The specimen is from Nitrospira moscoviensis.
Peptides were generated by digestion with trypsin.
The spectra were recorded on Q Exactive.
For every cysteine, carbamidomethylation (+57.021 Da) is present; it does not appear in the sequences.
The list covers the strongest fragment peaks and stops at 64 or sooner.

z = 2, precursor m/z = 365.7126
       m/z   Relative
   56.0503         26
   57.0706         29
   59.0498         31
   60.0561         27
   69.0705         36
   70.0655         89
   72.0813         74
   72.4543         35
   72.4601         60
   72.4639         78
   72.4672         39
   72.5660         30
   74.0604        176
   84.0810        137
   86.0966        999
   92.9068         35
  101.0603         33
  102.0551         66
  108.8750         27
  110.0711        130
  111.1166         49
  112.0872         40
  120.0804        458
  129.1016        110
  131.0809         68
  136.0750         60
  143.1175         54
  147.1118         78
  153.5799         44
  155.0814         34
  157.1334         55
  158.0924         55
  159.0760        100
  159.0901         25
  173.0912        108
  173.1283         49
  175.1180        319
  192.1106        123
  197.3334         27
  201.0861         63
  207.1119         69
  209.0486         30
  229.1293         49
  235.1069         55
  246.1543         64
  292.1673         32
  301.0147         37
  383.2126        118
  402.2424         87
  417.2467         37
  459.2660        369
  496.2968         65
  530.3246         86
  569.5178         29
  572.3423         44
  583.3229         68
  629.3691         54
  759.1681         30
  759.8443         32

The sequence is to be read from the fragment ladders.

The precursor ion (m/z 365.7126, charge 2+) has a neutral mass of 729.411 Da.

Here is the y series, read from the C-terminus and starting from water plus a proton (19.018):
y1 175.1180: +156.1002 = R
y2 246.1543: +71.0363 = A
y? 402.2424: +156.0881 = a gap (could be R, or G + V, in either order)
y? 459.2660: +57.0236 = G
y? 572.3423: +113.0763 = L/I
y? 629.3691: +57.0268 = G
Between the last y ion and the whole peptide (MH+): 101.05 = T

Together the steps give TGLG[gap 156.0881]AR, with each open stretch written as its mass. Each L may be isoleucine.

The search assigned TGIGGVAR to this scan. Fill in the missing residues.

Gap 156.0881 -> GV (156.090)
The peptide's calculated mass is 729.413 Da.

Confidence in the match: 0.99
Explained peaks: 175.1180 = y(1) +R, 246.1543 = y(2) +A, 402.2424 = y(4) +GV, 459.2660 = y(5) +G, 572.3423 = y(6) +I, 629.3691 = y(7) +G, 159.0760 = b(2) +TG, 158.0924 = y(1)-NH3, 229.1293 = y(2)-NH3, 74.0604 = a(1), 131.0809 = a(2), 72.0813 = imm. V, 86.0966 = imm. L/I, 112.0872 = imm. R-NH3